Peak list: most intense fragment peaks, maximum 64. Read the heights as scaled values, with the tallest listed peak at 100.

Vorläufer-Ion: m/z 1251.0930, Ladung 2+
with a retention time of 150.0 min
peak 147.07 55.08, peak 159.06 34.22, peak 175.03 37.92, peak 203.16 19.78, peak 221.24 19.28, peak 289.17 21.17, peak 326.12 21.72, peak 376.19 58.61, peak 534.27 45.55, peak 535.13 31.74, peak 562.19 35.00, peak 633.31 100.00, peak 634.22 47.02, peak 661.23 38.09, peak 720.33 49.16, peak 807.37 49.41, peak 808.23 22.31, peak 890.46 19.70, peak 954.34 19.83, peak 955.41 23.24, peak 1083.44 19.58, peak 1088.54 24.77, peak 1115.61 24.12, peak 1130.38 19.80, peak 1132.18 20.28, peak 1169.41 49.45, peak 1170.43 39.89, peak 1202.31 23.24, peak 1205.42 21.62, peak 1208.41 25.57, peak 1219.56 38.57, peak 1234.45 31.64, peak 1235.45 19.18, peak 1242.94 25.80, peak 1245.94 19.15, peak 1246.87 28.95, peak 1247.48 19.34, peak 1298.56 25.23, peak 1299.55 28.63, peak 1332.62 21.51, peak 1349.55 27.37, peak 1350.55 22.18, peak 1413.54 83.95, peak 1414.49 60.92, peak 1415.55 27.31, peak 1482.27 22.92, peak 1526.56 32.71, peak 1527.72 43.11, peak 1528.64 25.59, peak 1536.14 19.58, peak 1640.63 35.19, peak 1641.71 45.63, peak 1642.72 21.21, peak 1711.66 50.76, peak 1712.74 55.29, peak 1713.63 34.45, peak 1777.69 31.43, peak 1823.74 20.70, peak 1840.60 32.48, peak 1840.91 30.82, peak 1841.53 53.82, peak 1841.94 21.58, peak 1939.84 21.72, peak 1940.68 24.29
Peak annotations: 159.06 imm. W, 175.03 y1, 376.19 b3, 562.19 b4, 633.31 y5, 634.22 y5 13C, 661.23 b5, 720.33 y6, 807.37 y7, 808.23 y7 13C, 954.34 y8, 1088.54 b9, 1169.41 y10, 1170.43 y10 13C, 1242.94 precursor-NH3(2+), 1298.56 y11, 1332.62 b11, 1413.54 y12, 1414.49 y12 13C, 1526.56 y13, 1640.63 y14, 1711.66 y15, 1712.74 y15 13C, 1823.74 y16-NH3, 1840.60 y16, 1939.84 y17, 1940.68 y17 13C
ID: IFDWVEANLDESQM[Oxidation]SSPTFLR
Certainty: 99%
Formula: C111H165N27O37S; Matched intensity: 52%; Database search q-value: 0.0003; From protein: Eukaryotic translation initiation factor 4 gamma 3 (Eif4g3, Q80XI3); Residues: 1438-1458; Organism: Mus musculus

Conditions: The sample was obtained from Mus musculus. The peptides result from digestion with trypsin. Instrument: Orbitrap Fusion Lumos (fragmentation by HCD). Fragment tolerance: 0.5 m/z.